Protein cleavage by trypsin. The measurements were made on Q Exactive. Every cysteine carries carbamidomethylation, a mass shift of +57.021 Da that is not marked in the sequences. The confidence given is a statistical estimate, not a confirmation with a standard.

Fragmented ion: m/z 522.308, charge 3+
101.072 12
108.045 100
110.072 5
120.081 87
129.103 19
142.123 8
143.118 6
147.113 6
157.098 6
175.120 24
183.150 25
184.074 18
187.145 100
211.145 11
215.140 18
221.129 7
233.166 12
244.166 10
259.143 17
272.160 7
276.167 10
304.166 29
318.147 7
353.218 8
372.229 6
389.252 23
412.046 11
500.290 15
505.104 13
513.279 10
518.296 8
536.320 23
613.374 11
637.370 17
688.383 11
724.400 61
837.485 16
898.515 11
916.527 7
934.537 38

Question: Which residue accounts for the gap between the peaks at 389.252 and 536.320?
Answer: The residue matching the gap of 147.068 is phenylalanine (F), residue mass 147.068.

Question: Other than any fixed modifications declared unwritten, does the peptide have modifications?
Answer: No, there is none to report.

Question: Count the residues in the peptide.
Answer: Its length is 14 residues.

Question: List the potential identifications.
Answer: TIGVFLPLSTFITR - 99%

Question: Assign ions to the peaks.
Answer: imm. F 120.081 | int. GV-CO 129.103 | int. GV 157.098 | y1 175.120 | int. LP-CO 183.150 | a2 187.145 | int. LP 211.145 | b2 215.140 | a3 244.166 | y2-NH3 259.143 | b3 272.160 | y2 276.167 | int. GVF 304.166 | b4-H2O 353.218 | y3-NH3 372.229 | y3 389.252 | b5-H2O 500.290 | b5 518.296 | y4 536.320 | b6-H2O 613.374 | y5 637.370 | y6 724.400 | y7 837.485 | y8-H2O 916.527 | y8 934.537

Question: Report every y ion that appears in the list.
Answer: y1, y2, y3, y4, y5, y6, y7 and y8.

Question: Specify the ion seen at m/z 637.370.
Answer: At m/z 637.370: y5, corresponding to the last 5 residues (TFITR), charge 1+.

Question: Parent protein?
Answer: Pyruvate dehydrogenase X component (NCU00050, Q7RWS2), residues 288 to 301.